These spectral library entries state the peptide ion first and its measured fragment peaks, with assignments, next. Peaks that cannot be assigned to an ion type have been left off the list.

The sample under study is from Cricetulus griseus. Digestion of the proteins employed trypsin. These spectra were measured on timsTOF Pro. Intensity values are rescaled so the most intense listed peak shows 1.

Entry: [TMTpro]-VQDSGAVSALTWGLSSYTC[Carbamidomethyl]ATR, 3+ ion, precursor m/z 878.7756
mz[862.459]=1.00 b(6)
mz[1115.513]=0.92 y(10)
mz[945.408]=0.70 y(8)
mz[136.077]=0.56 immonium Y
mz[791.417]=0.52 b(5)
mz[961.526]=0.51 b(7)
mz[175.119]=0.45 y(1)
mz[1119.591]=0.35 b(9)
mz[858.378]=0.34 y(7)
mz[771.352]=0.25 y(6)
mz[647.367]=0.19 b(3)
mz[608.282]=0.13 y(5)
mz[1501.795]=0.12 b(12)-H2O
mz[1232.683]=0.11 b(10)
mz[834.466]=0.11 a(6)
mz[1048.555]=0.08 b(8)
mz[734.400]=0.08 b(4)
Certainty: 0.99

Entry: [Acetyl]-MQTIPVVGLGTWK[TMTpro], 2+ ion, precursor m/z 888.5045
mz[1260.762]=1.00 y(9)
mz[385.154]=0.67 b(3)-H2O
mz[146.065]=0.54 a(1)
mz[174.060]=0.51 b(1)
mz[965.574]=0.50 y(6)
mz[795.467]=0.44 y(4)
mz[498.237]=0.32 b(4)-H2O
mz[637.399]=0.27 y(2)
mz[403.164]=0.22 b(3)
mz[1064.642]=0.21 y(7)
mz[302.117]=0.15 b(2)
mz[738.443]=0.14 y(3)
mz[451.320]=0.13 y(1)
mz[104.055]=0.12 immonium M
mz[908.548]=0.10 y(5)
mz[1242.754]=0.06 y(9)-H2O
mz[516.248]=0.05 b(4)
mz[353.215]=0.04 internal PVVG
mz[777.455]=0.04 y(4)-H2O
mz[343.200]=0.03 internal QTI
Certainty: 0.99